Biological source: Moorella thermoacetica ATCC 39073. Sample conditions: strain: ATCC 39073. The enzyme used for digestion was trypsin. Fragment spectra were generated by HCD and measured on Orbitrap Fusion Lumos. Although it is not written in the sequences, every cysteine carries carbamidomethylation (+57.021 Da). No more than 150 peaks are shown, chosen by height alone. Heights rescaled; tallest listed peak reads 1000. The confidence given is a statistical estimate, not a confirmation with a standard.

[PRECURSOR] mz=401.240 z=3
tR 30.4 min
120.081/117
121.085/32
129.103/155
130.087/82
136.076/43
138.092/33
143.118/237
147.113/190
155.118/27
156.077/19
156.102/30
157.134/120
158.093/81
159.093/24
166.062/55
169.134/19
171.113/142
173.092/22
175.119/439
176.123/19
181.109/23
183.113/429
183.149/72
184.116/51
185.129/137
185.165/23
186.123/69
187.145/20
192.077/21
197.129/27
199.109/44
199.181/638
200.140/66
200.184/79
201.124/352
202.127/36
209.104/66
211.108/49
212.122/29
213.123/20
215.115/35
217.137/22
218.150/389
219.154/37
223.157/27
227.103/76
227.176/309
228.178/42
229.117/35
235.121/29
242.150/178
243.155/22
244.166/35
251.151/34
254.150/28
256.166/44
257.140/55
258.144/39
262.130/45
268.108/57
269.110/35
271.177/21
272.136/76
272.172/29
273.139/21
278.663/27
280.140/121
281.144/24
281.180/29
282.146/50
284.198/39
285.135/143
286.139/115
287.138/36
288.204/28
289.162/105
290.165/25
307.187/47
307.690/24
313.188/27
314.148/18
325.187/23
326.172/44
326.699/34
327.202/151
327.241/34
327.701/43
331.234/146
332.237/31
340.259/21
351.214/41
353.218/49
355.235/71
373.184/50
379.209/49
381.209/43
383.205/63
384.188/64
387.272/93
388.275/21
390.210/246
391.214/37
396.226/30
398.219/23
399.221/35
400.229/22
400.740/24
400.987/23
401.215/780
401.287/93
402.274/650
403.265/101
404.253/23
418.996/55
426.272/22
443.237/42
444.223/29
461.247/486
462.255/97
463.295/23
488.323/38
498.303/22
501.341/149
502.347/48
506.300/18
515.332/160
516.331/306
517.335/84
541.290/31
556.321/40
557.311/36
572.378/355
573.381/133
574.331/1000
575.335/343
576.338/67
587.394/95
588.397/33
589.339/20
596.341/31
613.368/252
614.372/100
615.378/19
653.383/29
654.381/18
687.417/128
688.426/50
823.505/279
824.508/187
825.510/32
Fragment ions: 175.12 -> y1 | 288.20 -> y2 | 387.27 -> y3 | 613.37 -> y5 | 307.19 -> y5²⁺ | 823.51 -> y7 | 171.11 -> b2 | 242.15 -> b3 | 379.21 -> b4 | 158.09 -> y1-NH3 | 271.18 -> y2-NH3 | 498.30 -> y4-H2O | 596.34 -> y5-NH3 | 399.22 -> b8-H2O²⁺ | 143.12 -> a2 | 351.21 -> a4 | 176.12 -> y1 iso1 | 243.16 -> b3 iso1 | 307.69 -> y5²⁺ iso1 | 388.28 -> y3 iso1 | 614.37 -> y5 iso1 | 615.38 -> y5 iso2 | 824.51 -> y7 iso1 | 825.51 -> y7 iso2
Suggested sequence: VAAHPIPEVIR (very strong)
Mods: none
Monoisotopic mass: 1200.6979 Da
Intensity explained: 16%
Cleavages seen: 7 of 10
Neutral mass: 1200.698 Da
Termini: one end was not made by the enzyme